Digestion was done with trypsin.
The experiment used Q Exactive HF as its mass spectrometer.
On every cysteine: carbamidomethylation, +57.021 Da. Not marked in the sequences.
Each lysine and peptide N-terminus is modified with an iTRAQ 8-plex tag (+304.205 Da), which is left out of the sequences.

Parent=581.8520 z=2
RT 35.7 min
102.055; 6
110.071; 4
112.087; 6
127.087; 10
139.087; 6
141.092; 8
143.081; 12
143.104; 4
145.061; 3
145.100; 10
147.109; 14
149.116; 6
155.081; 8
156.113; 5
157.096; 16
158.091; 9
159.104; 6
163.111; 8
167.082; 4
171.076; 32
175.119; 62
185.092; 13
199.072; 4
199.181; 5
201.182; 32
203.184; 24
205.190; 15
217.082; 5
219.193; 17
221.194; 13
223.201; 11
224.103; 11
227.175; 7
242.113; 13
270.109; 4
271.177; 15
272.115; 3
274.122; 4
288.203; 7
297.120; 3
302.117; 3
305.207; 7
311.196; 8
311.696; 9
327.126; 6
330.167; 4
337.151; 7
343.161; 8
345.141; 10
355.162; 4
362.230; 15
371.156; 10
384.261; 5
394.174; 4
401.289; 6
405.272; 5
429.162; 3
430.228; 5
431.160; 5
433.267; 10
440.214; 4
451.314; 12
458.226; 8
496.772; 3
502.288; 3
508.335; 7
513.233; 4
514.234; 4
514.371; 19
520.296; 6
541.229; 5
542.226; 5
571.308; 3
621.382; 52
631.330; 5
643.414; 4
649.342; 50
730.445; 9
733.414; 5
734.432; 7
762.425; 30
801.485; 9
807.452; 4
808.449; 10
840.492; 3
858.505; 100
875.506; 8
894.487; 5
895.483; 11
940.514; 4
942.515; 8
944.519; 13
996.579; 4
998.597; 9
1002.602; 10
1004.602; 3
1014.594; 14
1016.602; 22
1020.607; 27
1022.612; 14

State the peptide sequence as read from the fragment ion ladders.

A neutral mass of 1161.689 Da follows from the precursor at m/z 581.8520 with charge 2+.

y ladder from the C-terminus, baseline water + proton = 19.018:
y1 175.119: +156.101 = R
y2 288.203: +113.084 = L/I
y3 401.289: +113.086 = L/I
y4 514.371: +113.082 = L/I
y5 643.414: +129.043 = E
y6 730.445: +87.031 = S
y7 801.485: +71.040 = A
From the final y ion to the full peptide (MH+): 361.21 = G with the terminal +304.21

b series, read from the N-terminus, beginning at a proton (1.007):
b1 362.230: +361.223 = G with the terminal +304.21
b2 433.267: +71.037 = A
b3 520.296: +87.029 = S
b4 649.342: +129.046 = E
b5 762.425: +113.083 = L/I
b6 875.506: +113.081 = L/I
From the last b ion to the whole peptide (MH+ - H2O): 269.18 = perhaps L/I + R (order unknown)

We match the spectrum to GASEIILR, calculated mass 1161.702 Da. The mass differences alone cannot distinguish L from I.

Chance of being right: 90%
Assigned peaks: imm(E) (102.055) | imm(R-NH3) (112.087) | y1-NH3 (158.091) | y1 (175.119) | y2-NH3 (271.177) | y2 (288.203) | int. SEI (330.167) | b1 (362.230) | y3-NH3 (384.261) | y3 (401.289) | a2 (405.272) | b2 (433.267) | b3-H2O (502.288) | y4 (514.371) | b3 (520.296) | b4-H2O (631.330) | y5 (643.414) | b4 (649.342) | y6 (730.445) | a5 (734.432) | b5 (762.425) | y7 (801.485) | b6 (875.506)